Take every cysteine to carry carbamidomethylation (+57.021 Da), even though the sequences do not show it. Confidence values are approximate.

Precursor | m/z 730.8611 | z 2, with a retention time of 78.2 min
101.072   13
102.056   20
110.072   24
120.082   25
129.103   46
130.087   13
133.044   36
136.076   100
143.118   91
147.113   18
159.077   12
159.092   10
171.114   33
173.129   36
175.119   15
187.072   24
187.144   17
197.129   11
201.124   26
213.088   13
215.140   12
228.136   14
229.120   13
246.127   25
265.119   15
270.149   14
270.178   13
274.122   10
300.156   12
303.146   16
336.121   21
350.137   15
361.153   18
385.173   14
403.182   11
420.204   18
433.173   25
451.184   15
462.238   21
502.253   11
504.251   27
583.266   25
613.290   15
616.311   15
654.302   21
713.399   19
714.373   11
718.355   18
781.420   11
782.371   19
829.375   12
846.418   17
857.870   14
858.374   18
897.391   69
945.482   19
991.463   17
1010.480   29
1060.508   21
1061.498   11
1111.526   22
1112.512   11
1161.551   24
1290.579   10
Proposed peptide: GIETDVQQQWEK
P(correct): 99%
PTMs: none
Elemental formula: C63H97N17O23
Precursor error: +9.1 ppm
Intensity explained: 27%
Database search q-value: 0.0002
Protein: leucine--tRNA ligase (NEMVEDRAFT_v1g107088, A7S765)
Location: 13-24
Species: Nematostella vectensis
Neutral mass: 1459.708 Da
Fragment ions: 101.072 is imm. Q; 102.056 is imm. E; 129.103 is y1-H2O; 130.087 is y1-NH3; 143.118 is a2; 147.113 is y1; 159.092 is imm. W; 171.114 is b2; 300.156 is b3; 462.238 is y3; 718.355 is y5; 846.418 is y6; 945.482 is y7; 1060.508 is y8; 1161.551 is y9

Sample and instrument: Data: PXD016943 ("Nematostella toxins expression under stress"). Material from Nematostella vectensis was analysed. Conditions of this sample: material: whole polyps (3 females pooled); strain: North Carolina population; treatment: control (20 °C, normal conditions). Peptides were generated by digestion with trypsin. Acquisition: HCD on Q Exactive.